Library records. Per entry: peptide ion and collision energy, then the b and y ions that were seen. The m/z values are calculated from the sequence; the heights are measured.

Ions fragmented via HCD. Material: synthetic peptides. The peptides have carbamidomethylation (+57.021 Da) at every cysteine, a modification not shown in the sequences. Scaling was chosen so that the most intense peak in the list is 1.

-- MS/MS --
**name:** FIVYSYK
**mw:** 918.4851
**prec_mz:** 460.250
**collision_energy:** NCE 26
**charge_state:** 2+
m/e,Abundance,Annotation
147.113,0.026,y1
261.160,0.230,b2
310.176,0.062,y2
330.174,0.009,y5++
360.228,0.017,b3
386.716,0.006,y6++
397.208,0.116,y3
523.292,0.001,b4
560.271,0.202,y4
659.340,1.000,y5
772.424,0.117,y6

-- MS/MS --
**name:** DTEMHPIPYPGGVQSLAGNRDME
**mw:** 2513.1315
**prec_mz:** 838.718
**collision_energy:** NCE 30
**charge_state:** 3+
m/e,Abundance,Annotation
148.060,0.126,y1
217.082,0.044,b2
279.101,0.035,y2
346.124,0.047,b3
461.210,0.061,b8++
542.742,0.037,b9++
550.229,0.047,y4
614.224,0.362,b5
648.290,0.064,b12++
664.272,0.111,y5
697.824,0.061,b13++
711.277,0.089,b6
715.838,0.171,y14++
721.293,0.843,y6
761.853,0.034,b14++
792.331,1.000,y7
797.370,0.098,y15++
824.361,0.542,b7
905.415,0.300,y8
921.413,0.056,b8
992.447,0.652,y9
1019.494,0.023,y19++
1084.477,0.609,b9
1118.526,0.060,b21++
1120.505,0.290,y10
1238.551,0.058,b11
1276.595,0.032,y12
1295.573,0.261,b12
1333.616,0.074,y13
1394.641,0.191,b13
1430.669,0.063,y14

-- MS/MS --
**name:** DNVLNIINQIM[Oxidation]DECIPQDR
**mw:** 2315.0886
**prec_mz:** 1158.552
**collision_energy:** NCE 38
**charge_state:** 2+
m/e,Abundance,Annotation
175.119,0.191,y1
230.077,0.525,b2
290.146,0.037,y2
329.146,0.377,b3
418.204,0.022,y3
442.230,0.109,b4
515.257,1.000,y4
556.273,0.093,b5
628.341,0.066,y5
669.357,0.157,b6
782.441,0.008,b7
788.372,0.094,y6
917.415,0.190,y7
1024.542,0.018,b9
1032.442,0.078,y8
1179.477,0.049,y9
1292.561,0.019,y10
1420.620,0.008,y11
1534.662,0.018,y12
1647.746,0.015,y13